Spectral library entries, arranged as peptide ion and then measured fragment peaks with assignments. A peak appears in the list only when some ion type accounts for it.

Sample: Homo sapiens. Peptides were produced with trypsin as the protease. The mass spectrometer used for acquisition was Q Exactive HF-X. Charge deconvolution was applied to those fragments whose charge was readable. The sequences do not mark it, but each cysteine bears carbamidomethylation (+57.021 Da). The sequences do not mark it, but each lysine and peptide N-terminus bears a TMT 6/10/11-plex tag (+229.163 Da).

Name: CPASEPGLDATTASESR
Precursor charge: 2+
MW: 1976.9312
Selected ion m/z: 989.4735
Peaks
102.055 <0.091> [immonium E] 112.087 <0.031> [immonium R-NH3] 141.103 <0.034> [PA-CO internal] 158.093 <0.046> [y1-NH3] 169.098 <0.057> [PA internal]
175.120 <0.162> [y1] 217.082 <0.050> [SE internal] 227.103 <0.042> [EP internal] 230.171 <0.643> [whole tag] 245.125 <0.051> [y2-NH3]
256.130 <0.059> [PAS internal] 262.152 <0.313> [y2] 362.207 <0.728> [a1] 383.193 <0.137> [PGLD internal] 385.173 <0.046> [PASE internal]
390.202 <1.000> [b1] 478.227 <0.041> [y4] 530.297 <0.067> [a3] 549.264 <0.047> [y5] 558.292 <0.151> [b3]
617.329 <0.042> [a4] 645.325 <0.184> [b4] 650.312 <0.045> [y6] 746.373 <0.151> [a5] 751.363 <0.028> [y7]
756.357 <0.044> [b5-H2O] 774.368 <0.414> [b5] 804.385 <0.059> [y8-H2O] 822.398 <0.589> [y8] 928.442 <0.037> [b7]
937.424 <0.058> [y9] 1107.528 <0.041> [y11] 1156.555 <0.127> [b9] 1186.567 <0.072> [y12-H2O] 1204.584 <0.615> [y12]
1333.627 <0.057> [y13] 1420.658 <0.091> [y14] 1491.691 <0.041> [y15] 1570.737 <0.062> [y16-H2O] 1588.749 <0.488> [y16]
1977.944 <0.969> [prec]
ID confidence: confident